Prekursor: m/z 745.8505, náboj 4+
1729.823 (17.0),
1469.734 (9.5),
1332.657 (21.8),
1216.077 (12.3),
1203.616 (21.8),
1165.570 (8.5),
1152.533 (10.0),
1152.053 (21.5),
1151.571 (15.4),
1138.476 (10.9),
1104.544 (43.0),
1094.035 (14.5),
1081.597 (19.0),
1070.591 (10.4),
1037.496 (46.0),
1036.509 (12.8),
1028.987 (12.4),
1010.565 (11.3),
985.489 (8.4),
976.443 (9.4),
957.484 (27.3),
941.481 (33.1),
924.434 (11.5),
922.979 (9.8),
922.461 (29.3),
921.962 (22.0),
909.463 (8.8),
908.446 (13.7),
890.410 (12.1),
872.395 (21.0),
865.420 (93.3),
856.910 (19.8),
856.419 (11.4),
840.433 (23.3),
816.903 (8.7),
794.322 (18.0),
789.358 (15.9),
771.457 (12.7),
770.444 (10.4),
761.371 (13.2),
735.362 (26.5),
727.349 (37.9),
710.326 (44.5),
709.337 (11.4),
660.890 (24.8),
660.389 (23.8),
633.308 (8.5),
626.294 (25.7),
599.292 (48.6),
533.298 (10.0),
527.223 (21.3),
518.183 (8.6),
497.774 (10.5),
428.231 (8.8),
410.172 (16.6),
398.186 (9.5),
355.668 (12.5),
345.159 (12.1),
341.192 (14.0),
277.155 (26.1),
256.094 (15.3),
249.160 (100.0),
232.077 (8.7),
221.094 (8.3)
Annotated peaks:
- 249.160: a2
- 865.420: y15²⁺
- 599.292: y6
- 1037.496: y18²⁺
- 710.326: y7-NH3
- 1104.544: y10
- 727.349: y7
- 941.481: y9
- 922.461: y16²⁺ isotope
- 957.484: y17²⁺
- 735.362: y13²⁺
- 277.155: b2
- 626.294: internal PYHEV
- 840.433: y8
- 921.962: y16²⁺
- 1203.616: y11
- 1332.657: y12
- 527.223: internal PYHE
- 856.910: y15-NH3²⁺
- 794.322: b7
- 1729.823: y15
- 789.358: internal PYHEVY
- 1094.035: y19²⁺
- 341.192: y3
- 355.668: y7-NH3²⁺
- 1028.987: y18-NH3²⁺
- 1216.077: y21²⁺
- 345.159: internal LC(cam)A
- 709.337: y7-H2O
- 856.419: y15-H2O²⁺
- 1138.476: b10
- 428.231: y4
- 232.077: internal C(cam)A
- 221.094: internal YG
Possible peptides: {"IYGSEEDLC(cam)ALPYHEVYTIQGNSHGK": 0.99}
Mods: carbamidomethylation on C9
Molecular formula: C131H194N34O44S
Monoisotopic mass: 2979.3709 Da
Mass error: +0.7 ppm
Explained intensity: 70%
Backbone bonds with an ion: 17 of 25
Neutral mass: 2979.373 Da
Order taken from the database: I1-Y2, G3-E5, E6-D7, P12-Y13, G21-N22, H24-K26

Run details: Sample: Homo sapiens. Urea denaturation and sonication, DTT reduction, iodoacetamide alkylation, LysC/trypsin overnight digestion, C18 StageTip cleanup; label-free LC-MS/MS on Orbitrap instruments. Sample details: time: 7 h; method: label-free. The proteins had been digested by trypsin. The data were collected using HCD fragmentation.